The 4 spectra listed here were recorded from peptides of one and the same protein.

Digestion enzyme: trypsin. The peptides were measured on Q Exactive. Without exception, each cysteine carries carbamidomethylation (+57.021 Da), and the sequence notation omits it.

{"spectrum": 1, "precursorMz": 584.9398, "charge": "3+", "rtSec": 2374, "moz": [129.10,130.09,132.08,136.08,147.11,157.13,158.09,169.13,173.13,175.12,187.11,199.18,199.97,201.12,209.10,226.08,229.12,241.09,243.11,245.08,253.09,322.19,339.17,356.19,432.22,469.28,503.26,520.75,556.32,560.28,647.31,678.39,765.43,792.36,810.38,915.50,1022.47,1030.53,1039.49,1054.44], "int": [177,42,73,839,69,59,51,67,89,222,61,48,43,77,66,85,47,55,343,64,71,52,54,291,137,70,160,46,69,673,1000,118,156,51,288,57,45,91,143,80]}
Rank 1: NQLLTEDEYSGAQER [0.99]
Assignments:
m/z 175.12: y1
m/z 432.22: y3
m/z 503.26: y4
m/z 560.28: y5
m/z 647.31: y6
m/z 810.38: y7
m/z 1054.44: y9
m/z 243.11: b2
m/z 356.19: b3
m/z 469.28: b4
m/z 158.09: y1-NH3
m/z 792.36: y7-H2O
m/z 226.08: b2-NH3
m/z 339.17: b3-NH3
m/z 245.08: int ED
m/z 136.08: Imm-Y

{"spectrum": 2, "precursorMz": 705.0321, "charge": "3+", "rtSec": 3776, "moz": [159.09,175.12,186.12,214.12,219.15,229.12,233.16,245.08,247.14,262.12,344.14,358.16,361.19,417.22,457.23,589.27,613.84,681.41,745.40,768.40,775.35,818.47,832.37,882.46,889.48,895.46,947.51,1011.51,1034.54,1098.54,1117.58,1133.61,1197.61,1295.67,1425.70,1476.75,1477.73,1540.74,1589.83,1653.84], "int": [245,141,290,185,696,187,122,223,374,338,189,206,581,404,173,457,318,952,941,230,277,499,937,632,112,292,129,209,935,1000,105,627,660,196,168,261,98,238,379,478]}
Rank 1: VFNVLDEVVSEHPVM(ox)LNR [0.99]
Assignments:
m/z 175.12: y1
m/z 745.40: y6
m/z 882.46: y7
m/z 1011.51: y8
m/z 1098.54: y9
m/z 1197.61: y10
m/z 1540.74: y13
m/z 247.14: b2
m/z 361.19: b3
m/z 681.41: y6-CH4SO
m/z 818.47: y7-CH4SO
m/z 1034.54: y9-CH4SO
m/z 1133.61: y10-CH4SO
m/z 1476.75: y13-CH4SO
m/z 1589.83: y14-CH4SO
m/z 219.15: a2
m/z 344.14: int DEV
m/z 358.16: int LDE
m/z 457.23: int VLDE

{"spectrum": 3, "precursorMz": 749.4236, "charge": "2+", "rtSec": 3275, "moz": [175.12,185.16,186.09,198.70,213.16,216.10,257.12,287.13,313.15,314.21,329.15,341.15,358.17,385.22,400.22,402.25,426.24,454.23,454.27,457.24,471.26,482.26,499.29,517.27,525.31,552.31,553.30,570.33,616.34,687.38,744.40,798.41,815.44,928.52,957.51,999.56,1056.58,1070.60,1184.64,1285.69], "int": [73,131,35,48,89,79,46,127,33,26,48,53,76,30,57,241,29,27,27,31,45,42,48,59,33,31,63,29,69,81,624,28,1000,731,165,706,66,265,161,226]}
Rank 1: VLTNAAIAGAVDNLR [0.99]
Assignments:
m/z 175.12: y1
m/z 402.25: y3
m/z 517.27: y4
m/z 616.34: y5
m/z 687.38: y6
m/z 744.40: y7
m/z 815.44: y8
m/z 928.52: y9
m/z 999.56: y10
m/z 1070.60: y11
m/z 1184.64: y12
m/z 1285.69: y13
m/z 213.16: b2
m/z 314.21: b3
m/z 499.29: b5
m/z 570.33: b6
m/z 385.22: y3-NH3
m/z 798.41: y8-NH3
m/z 482.26: b5-NH3
m/z 552.31: b6-H2O
m/z 553.30: b6-NH3
m/z 185.16: a2
m/z 186.09: int NA
m/z 216.10: int TN
m/z 257.12: int NAA
m/z 287.13: int TNA
m/z 329.15: int VDN
m/z 358.17: int TNAA
m/z 400.22: int LTNA

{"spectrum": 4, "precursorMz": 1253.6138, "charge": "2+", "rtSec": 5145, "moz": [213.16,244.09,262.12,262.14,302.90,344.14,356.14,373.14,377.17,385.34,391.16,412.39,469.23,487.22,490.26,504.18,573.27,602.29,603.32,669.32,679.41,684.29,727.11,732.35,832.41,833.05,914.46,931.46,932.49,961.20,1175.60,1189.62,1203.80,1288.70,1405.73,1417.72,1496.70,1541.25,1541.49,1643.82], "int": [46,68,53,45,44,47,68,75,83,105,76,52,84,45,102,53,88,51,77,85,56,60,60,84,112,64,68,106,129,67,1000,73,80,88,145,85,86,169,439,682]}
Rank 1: LVFNEEMPEEIPFVNDLLDDK [0.99]
Assignments:
m/z 262.14: y2
m/z 377.17: y3
m/z 490.26: y4
m/z 832.41: y7
m/z 931.46: y8
m/z 1175.60: y10
m/z 1288.70: y11
m/z 1417.72: y12
m/z 1643.82: y14
m/z 213.16: b2
m/z 603.32: b5
m/z 732.35: b6
m/z 914.46: y8-NH3
m/z 244.09: int NE
m/z 262.12: int FN
m/z 356.14: int PEE
m/z 373.14: int NEE
m/z 391.16: int FNE
m/z 469.23: int PEEI
m/z 504.18: int NEEM
m/z 573.27: int PFVND

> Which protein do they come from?
DNA-directed RNA polymerase subunit beta' (rpoC, A0AAE6M8H3, Treponema phagedenis).

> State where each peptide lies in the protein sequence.
NQLLTEDEYSGAQER (147-161), VFNVLDEVVSEHPVMLNR (397-414), LVFNEEMPEEIPFVNDLLDDK (557-577), VLTNAAIAGAVDNLR (1335-1349).

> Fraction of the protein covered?
The peptides cover 69 of the 1430 residues, i.e. 5%.